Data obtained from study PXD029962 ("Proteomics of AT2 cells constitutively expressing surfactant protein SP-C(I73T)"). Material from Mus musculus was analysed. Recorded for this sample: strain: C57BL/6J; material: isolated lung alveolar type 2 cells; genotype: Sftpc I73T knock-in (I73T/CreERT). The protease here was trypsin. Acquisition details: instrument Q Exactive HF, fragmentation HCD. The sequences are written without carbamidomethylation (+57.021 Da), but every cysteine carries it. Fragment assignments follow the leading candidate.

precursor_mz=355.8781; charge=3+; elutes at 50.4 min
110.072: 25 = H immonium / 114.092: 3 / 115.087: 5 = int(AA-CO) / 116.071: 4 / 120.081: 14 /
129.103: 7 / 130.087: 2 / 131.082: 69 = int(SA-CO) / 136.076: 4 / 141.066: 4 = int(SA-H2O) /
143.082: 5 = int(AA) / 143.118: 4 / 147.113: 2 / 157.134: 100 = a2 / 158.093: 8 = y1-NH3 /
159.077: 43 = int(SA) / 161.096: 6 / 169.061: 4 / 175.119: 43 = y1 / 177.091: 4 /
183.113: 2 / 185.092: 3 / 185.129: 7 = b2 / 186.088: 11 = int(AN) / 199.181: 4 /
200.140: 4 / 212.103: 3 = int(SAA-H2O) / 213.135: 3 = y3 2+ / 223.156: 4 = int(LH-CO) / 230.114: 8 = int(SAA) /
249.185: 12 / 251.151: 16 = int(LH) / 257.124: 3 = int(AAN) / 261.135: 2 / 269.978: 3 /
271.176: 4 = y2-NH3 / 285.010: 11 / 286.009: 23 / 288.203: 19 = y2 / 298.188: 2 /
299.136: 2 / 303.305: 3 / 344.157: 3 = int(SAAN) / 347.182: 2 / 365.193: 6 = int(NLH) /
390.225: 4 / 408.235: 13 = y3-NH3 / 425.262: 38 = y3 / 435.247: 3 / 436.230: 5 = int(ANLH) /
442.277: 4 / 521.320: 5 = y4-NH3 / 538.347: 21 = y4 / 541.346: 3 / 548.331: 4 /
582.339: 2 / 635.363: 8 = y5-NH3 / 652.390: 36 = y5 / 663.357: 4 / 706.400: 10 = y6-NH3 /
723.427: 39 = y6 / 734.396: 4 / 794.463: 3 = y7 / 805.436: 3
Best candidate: AISAANLHLR
Confidence: very high, 99%
Not ruled out: none
Mods: none; Formula: C46H80N16O13; Monoisotopic mass: 1064.6091 Da; Intensity explained: 78%; Cleavages seen: 8 of 9; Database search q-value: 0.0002; Protein: Pre-mRNA-processing-splicing factor 8 (Prpf8, Q99PV0); Protein positions: 2077-2086; Organism: Mus musculus; Measured neutral mass: 1064.612 Da